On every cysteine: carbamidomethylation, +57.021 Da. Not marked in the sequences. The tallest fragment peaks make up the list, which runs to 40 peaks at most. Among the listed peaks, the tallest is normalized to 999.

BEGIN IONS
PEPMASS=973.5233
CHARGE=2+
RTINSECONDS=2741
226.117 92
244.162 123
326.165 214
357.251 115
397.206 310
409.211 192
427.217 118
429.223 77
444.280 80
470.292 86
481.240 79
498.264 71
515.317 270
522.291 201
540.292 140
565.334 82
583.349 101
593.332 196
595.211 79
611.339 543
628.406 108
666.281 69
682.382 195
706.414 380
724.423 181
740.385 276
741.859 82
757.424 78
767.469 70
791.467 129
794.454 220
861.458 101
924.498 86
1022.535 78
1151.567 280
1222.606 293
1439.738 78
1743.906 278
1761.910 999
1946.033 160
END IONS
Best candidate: ALPDLTLAECAYLASLPK, probability 99%
Elemental formula: C88H144N20O27S | Calculated mass: 1945.0231 Da | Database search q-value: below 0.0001 | From protein: Penicillin-binding protein 1A (pbpY, A0A0H3C958) | Neutral mass: 1945.032 Da | Residues the ladder does not order: A1-L2, P3-D4, L5-T6, C10-A11, P17-K18
Annotated peaks: 244.16 is y2; 357.25 is y3; 397.21 is b4; 427.22 is int. PDLT; 444.28 is y4; 515.32 is y5; 593.33 is b6-H2O; 611.34 is b6; 628.41 is y6; 706.41 is b7-H2O; 724.42 is b7; 791.47 is y7; 924.50 is b9; 1022.54 is y9; 1151.57 is y10; 1222.61 is y11; 1743.91 is y16-H2O; 1761.91 is y16; 1946.03 is precursor

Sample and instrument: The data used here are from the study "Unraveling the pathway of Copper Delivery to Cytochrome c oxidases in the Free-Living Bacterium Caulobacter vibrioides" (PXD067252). Sample source (organism): Caulobacter vibrioides NA1000. Conditions of this sample: strain: NA1000; material: whole cells. Digest: trypsin. MS instrument: timsTOF Pro.